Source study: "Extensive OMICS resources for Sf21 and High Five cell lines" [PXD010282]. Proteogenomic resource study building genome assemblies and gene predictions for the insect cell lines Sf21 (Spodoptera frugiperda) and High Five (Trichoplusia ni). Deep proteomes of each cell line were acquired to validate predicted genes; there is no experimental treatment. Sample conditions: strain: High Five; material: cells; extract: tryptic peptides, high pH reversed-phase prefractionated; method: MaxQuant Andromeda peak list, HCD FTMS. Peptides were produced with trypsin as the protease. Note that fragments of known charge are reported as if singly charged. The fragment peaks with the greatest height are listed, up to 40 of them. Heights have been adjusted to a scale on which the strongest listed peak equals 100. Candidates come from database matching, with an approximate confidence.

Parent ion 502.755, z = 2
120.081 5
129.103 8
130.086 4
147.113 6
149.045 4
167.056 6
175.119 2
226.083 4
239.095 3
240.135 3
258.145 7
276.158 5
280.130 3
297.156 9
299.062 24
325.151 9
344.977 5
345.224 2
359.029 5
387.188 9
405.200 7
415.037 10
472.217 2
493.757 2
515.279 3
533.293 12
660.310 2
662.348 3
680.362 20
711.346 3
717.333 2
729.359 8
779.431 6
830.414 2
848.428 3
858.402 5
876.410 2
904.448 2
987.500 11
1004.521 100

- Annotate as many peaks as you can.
  147.113 y1 +K; 276.158 y2 +E; 405.200 y3 +E; 533.293 y4 +K; 680.362 y5 +F; 779.431 y6 +V; 226.083 b2 +(pyro)-QN; 325.151 b3 +V; 472.217 b4 +F; 729.359 b6 +KE; 858.402 b7 +E; 129.103 y1-H2O; 130.086 y1-NH3; 258.145 y2-H2O; 387.188 y3-H2O; 515.279 y4-H2O; 662.348 y5-H2O; 711.346 b6-H2O; 297.156 a3; 120.081 imm. F

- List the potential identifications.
  (pyro)-QNVFKEEK (99%)

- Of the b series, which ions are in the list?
  b2, b3, b4, b6 and b7.